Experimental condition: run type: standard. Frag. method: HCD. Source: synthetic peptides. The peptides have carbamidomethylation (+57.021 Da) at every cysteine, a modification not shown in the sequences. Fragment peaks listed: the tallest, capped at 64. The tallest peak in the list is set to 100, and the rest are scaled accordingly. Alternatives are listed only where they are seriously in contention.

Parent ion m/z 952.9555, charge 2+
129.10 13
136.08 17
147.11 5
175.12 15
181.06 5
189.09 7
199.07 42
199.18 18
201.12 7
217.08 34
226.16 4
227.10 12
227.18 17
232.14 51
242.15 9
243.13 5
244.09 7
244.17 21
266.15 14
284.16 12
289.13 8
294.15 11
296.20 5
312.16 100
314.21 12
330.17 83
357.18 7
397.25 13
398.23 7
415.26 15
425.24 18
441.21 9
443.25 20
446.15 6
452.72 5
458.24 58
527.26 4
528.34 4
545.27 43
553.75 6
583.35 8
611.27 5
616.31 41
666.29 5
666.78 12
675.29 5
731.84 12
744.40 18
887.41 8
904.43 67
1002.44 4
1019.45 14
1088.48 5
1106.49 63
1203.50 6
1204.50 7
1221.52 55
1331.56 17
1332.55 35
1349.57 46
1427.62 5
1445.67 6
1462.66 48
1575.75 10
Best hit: ESLLLQDSDCKASPEGR (99%)
Mods: only the fixed ones; Formula: C77H129N23O31S; Calculated mass: 1903.8946 Da; Matched intensity: 88%; Cleavages seen: 14 of 16
Ion assignments:
175.12	y1
189.09	a2
199.07	b2-H2O
199.18	int(LL-CO)
201.12	int(SL)
217.08	b2
227.10	int(PE)
227.18	int(LL)
232.14	y2
242.15	int(LQ)
244.09	int(QD)
289.13	int(CK)
296.20	int(SLL-H2O)
312.16	b3-H2O
314.21	int(SLL)
330.17	b3
357.18	int(LQD)
415.26	a4
425.24	b4-H2O
441.21	y4-NH3
443.25	b4
446.15	int(QDSD)
452.72	y8^2
458.24	y4
527.26	y5-H2O
545.27	y5
553.75	y10^2
611.27	y11^2
616.31	y6
666.29	y12-H2O^2
666.78	y12-NH3^2
675.29	y12^2
731.84	y13^2
744.40	y7
887.41	y8-NH3
904.43	y8
1019.45	y9
1088.48	y10-H2O
1106.49	y10
1203.50	y11-H2O
1204.50	y11-NH3
1221.52	y11
1331.56	y12-H2O
1332.55	y12-NH3
1349.57	y12
1462.66	y13
1575.75	y14